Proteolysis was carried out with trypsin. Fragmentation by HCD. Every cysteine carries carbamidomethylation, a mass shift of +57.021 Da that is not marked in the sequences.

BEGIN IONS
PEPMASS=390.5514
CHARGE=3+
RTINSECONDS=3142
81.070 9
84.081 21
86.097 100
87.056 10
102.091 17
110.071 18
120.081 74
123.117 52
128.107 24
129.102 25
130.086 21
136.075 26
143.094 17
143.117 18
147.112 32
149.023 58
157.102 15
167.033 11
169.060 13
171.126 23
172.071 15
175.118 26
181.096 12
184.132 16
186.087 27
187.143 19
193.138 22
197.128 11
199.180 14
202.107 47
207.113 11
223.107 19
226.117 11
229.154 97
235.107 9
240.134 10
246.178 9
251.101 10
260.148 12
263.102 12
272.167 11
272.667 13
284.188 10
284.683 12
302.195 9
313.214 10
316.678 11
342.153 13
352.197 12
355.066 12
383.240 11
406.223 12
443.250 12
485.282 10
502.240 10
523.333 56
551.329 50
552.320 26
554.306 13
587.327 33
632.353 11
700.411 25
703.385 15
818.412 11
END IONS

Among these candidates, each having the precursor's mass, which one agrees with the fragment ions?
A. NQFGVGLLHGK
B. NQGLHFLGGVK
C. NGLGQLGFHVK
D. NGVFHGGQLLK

NGLGQLGFHVK, choice C. Match counts for b and y ions: 2 for A, 2 for B, 7 for C and 3 for D.

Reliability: 99%
Explained peaks: 84.081 is imm K-NH3, 86.097 is imm L/I, 87.056 is a1, 110.071 is imm H, 120.081 is imm F, 129.102 is y1-H2O, 130.086 is y1-NH3, 147.112 is y1, 172.071 is b2, 229.154 is y2-NH3, 246.178 is y2, 342.153 is internal-GFH, 383.240 is y3, 406.223 is y7-NH3++, 443.250 is y8++, 587.327 is y5, 700.411 is y6